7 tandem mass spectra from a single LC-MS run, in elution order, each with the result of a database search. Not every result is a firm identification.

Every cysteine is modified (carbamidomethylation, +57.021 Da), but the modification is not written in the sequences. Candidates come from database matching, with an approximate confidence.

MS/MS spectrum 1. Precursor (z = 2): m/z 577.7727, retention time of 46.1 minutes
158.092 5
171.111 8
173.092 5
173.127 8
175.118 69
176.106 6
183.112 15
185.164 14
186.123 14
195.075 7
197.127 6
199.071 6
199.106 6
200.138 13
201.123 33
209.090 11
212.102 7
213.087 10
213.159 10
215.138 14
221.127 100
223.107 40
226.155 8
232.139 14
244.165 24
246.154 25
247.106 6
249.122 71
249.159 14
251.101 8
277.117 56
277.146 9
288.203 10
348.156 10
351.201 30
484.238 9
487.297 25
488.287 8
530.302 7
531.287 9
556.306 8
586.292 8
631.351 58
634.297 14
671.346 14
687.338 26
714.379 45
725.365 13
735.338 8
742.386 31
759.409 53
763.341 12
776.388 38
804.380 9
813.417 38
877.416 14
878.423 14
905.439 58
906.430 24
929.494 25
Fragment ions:
175.12,y1 +R
246.15,y2 +A
487.30,y5 +AGI
776.39,y8 +SSD
249.12,b2 +TF
158.09,y1-NH3
671.35,y7-H2O
221.13,a2
Suggested sequence: TFESSDAGIAR as its M+1 isotope, probability 90%
Share of listed intensity explained: 28% | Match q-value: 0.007

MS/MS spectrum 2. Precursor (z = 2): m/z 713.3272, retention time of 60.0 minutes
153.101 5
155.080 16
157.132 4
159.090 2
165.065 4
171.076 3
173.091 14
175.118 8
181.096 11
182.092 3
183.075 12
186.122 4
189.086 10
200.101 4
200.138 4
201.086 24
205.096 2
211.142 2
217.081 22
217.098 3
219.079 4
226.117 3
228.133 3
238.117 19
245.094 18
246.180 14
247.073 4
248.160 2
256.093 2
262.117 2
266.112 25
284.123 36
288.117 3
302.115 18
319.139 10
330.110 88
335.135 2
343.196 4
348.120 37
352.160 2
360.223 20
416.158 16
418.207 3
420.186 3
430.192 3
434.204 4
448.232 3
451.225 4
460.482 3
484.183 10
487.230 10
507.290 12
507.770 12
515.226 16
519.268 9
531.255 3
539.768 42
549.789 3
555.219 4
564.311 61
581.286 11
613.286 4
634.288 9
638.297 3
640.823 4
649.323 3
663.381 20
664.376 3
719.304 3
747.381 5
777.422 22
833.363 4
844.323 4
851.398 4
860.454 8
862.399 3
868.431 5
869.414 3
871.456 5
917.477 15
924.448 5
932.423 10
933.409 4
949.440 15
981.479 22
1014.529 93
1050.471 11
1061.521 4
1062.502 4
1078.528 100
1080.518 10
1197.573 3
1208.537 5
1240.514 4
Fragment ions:
175.12,y1 +R
448.23,y4 +AMA
519.27,y5 +A
634.29,y6 +D
747.38,y7 +I
862.40,y8 +D
949.44,y9 +S
1050.47,y10 +T
1208.54,y12 +AS
217.08,b2 +SE
288.12,b3 +A
932.42,y9-NH3
189.09,a2
Suggested sequence: SEASTSDIDAAMAR as its M+1 isotope, probability 90%
Share of listed intensity explained: 10% | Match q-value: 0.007

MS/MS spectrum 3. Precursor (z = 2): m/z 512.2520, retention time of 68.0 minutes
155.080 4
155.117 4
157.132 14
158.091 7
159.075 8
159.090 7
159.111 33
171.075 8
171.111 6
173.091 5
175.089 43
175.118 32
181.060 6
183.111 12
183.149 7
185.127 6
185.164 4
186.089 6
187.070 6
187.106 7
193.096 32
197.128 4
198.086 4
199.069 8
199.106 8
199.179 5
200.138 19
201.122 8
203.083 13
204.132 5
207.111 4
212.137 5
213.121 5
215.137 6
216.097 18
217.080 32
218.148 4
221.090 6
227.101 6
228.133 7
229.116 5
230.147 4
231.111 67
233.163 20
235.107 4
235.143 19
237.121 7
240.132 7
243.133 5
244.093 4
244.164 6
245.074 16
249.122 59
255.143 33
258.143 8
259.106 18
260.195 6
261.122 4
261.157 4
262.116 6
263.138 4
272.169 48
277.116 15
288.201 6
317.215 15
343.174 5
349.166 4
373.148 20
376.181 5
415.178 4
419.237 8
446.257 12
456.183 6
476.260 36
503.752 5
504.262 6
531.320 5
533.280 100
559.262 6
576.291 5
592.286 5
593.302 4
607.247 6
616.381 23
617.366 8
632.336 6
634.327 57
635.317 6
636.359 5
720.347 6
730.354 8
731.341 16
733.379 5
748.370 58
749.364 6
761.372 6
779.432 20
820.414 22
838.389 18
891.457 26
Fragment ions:
260.20,y2 +IK
317.22,y3 +G
446.26,y4 +E
632.34,y5 +W
733.38,y6 +T
820.41,y7 +S
891.46,y8 +A
203.08,b2 +MA
373.15,b4-H2O
175.09,a2
262.12,a3
159.09,immonium W
Suggested sequence: MASTWEGIK as its M+1 isotope, probability 90%
Share of listed intensity explained: 13% | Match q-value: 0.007

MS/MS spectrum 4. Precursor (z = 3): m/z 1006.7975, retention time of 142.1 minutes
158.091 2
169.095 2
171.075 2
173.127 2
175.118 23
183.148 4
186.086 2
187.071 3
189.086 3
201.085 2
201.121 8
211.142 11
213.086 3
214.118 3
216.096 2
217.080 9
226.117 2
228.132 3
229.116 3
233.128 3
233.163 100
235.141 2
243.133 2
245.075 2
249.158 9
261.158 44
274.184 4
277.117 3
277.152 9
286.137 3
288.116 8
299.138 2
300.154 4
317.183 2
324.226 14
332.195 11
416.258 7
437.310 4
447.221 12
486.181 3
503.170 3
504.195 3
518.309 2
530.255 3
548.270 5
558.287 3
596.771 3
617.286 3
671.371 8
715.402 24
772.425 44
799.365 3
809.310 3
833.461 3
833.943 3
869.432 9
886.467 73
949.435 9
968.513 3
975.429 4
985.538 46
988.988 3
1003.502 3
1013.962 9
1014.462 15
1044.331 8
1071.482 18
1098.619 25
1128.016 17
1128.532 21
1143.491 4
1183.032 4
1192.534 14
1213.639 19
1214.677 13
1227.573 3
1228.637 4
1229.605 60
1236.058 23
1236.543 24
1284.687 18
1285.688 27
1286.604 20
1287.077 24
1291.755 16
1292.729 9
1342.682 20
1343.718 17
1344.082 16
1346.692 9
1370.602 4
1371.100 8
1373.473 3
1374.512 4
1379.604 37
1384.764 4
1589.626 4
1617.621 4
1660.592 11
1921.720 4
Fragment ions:
175.12,y1 +R
274.18,y2 +V
416.26,y4 +AA
715.40,y7 +PTT
772.43,y8 +G
886.47,y9 +N
985.54,y10 +V
1098.62,y11 +I
1213.64,y12 +D
1284.69,y13 +A
1013.96,y19++
1071.48,y20++ +D
1128.02,y21++ +L
1192.53,y22++ +E
1236.06,y23++ +S
1344.08,y25++ +DT
1379.60,y26++ +A
261.16,b2 +FI
332.20,b3 +A
447.22,b4 +D
548.27,b5 +T
1143.49,b10
158.09,y1-NH3
869.43,y9-NH3
968.51,y10-NH3
1370.60,y26-H2O++
1371.10,y26-NH3++
530.26,b5-H2O
617.29,b6-H2O
1617.62,b14-H2O
233.16,a2
171.08,int TS-H2O
173.13,int TV-CO
187.07,int AD
189.09,int TS
201.12,int TV
214.12,int VN
217.08,int DT
229.12,int LD
243.13,int EL
286.14,int VAD
288.12,int ADT
300.15,int IAD
1014.46,y19++ 13C
1285.69,y13 13C
Suggested sequence: FIADTSELDEACCTVADIVNGPTTAAVR and a sodium ion in place of a proton (+21.982 Da), position not fixed by the fragments, probability 90%

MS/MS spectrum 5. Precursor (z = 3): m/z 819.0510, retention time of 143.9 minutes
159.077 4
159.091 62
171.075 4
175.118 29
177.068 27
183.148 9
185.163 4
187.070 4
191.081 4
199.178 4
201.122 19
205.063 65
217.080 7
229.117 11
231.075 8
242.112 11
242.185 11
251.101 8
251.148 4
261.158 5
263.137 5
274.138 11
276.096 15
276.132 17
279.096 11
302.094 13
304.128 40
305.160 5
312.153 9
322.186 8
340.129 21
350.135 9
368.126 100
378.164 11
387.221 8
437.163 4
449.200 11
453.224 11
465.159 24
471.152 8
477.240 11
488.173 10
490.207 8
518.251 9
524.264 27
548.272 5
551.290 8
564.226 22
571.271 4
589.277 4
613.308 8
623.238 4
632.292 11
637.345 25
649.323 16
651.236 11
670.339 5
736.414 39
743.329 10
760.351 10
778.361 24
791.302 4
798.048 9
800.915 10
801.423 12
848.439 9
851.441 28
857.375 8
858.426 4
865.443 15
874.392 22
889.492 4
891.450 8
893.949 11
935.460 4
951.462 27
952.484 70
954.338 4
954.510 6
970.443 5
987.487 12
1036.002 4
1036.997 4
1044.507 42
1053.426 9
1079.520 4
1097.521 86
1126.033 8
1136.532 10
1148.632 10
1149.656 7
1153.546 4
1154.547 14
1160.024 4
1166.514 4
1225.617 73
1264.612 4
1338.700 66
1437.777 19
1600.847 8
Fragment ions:
175.12,y1 +R
322.19,y2 +F
453.22,y3 +M
524.26,y4 +A
637.35,y5 +L
736.41,y6 +V
851.44,y7 +D
952.48,y8 +T
800.92,y13++
858.43,y14++ +D
893.95,y15++ +A
951.46,y16++ +D
1044.51,y17++ +W
1126.03,y18++ +Y
1154.55,y19++ +G
205.06,b2 +M[Oxidation]G
368.13,b3 +Y
305.16,y2-NH3
935.46,y8-NH3
304.13,b3-CH4SO
490.21,b4-CH4SO
651.24,b5-H2O
791.30,b7-CH4SO
177.07,a2
340.13,a3
159.08,int DA-CO
187.07,int DA
217.08,int DT
242.19,int IK
251.10,int DY-CO
279.10,int DY
350.14,int ADY
465.16,int DADY
488.17,int WDAD
159.09,immonium W
801.42,y13++ 13C
Suggested sequence: M[Oxidation]GYWDADYQ[Deamidated]IKDTDVLAMFR, probability 60% or M[Oxidation]GYWDADYQIKDTDVLAMFR as its M+1 isotope, probability 30%
The 1 Da shift has two readings: isotope or deamidation.

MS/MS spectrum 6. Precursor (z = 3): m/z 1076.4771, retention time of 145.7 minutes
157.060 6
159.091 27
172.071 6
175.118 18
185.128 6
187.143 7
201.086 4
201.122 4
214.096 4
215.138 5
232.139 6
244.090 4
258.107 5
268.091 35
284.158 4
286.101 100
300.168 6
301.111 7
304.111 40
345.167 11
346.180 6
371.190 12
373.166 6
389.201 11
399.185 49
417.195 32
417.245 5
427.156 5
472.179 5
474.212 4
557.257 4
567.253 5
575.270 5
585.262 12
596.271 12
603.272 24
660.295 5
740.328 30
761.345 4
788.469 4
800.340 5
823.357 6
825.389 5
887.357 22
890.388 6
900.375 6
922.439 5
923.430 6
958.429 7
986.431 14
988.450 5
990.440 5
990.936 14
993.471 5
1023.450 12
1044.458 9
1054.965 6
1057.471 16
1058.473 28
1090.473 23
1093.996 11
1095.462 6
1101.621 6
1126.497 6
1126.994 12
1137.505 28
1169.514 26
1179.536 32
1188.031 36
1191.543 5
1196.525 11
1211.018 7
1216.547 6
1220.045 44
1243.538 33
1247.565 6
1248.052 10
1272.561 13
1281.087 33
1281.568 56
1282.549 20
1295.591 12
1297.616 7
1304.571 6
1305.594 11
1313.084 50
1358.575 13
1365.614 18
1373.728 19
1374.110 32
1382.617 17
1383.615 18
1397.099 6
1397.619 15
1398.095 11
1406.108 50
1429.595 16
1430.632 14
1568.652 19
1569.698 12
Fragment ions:
175.12,y1 +R
232.14,y2 +G
346.18,y3 +N
596.27,y5 +SY
740.33,y7 +GS
887.36,y8 +M[Oxidation]
986.43,y9 +V
1057.47,y10 +A
1243.54,y12 +GE
1358.58,y13 +D
1429.60,y14 +A
1054.97,y20++
1090.47,y21++ +A
1169.51,y23++ +SA
1220.05,y24++ +T
1313.08,y25++ +W
1406.11,y26++ +W
304.11,b3 +DST
417.20,b4 +I
603.27,b5 +W
890.39,b7 +WT
922.44,y9-CH4SO
993.47,y10-CH4SO
1179.54,y12-CH4SO
1058.47,y21-CH4SO++
1137.51,y23-CH4SO++
1188.03,y24-CH4SO++
1211.02,y24-H2O++
1304.57,y25-NH3++
1374.11,y26-CH4SO++
1397.10,y26-H2O++
1397.62,y26-NH3++
286.10,b3-H2O
399.19,b4-H2O
585.26,b5-H2O
389.20,a4
172.07,int NG
185.13,int LA
187.14,int TI-CO
201.09,int EA
201.12,int SI
215.14,int TI
244.09,int ADG
258.11,int GEA
300.17,int IW
345.17,int WW-CO
373.17,int WW
474.21,int WWT
159.09,immonium W
Suggested sequence: DSTIWWTSAAESIQSLADGEAVM[Oxidation]GSSYNGR + a sodium ion in place of a proton (+21.982 Da) (site open), probability 90%

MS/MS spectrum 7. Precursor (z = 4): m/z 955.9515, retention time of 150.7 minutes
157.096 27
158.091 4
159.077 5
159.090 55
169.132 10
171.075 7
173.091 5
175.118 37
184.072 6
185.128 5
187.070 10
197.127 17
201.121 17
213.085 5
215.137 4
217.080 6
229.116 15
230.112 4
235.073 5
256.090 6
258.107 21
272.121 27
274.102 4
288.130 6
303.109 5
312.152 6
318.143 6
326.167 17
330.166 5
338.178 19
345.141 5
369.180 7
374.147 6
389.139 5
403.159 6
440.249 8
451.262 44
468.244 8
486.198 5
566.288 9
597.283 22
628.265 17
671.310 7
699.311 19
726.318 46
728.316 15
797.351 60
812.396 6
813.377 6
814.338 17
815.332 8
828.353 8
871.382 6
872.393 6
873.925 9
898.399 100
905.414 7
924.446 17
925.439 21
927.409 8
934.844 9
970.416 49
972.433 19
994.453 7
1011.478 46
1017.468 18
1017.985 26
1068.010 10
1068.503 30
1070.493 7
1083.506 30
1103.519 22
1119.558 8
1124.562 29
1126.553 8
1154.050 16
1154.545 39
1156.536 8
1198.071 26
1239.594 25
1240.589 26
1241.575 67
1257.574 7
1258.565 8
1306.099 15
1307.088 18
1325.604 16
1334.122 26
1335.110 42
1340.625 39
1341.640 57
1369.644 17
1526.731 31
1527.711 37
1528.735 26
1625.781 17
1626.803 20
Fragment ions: no assignments
Suggested sequence: none found

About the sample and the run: The digest was prepared with trypsin. Which instrument? Q Exactive.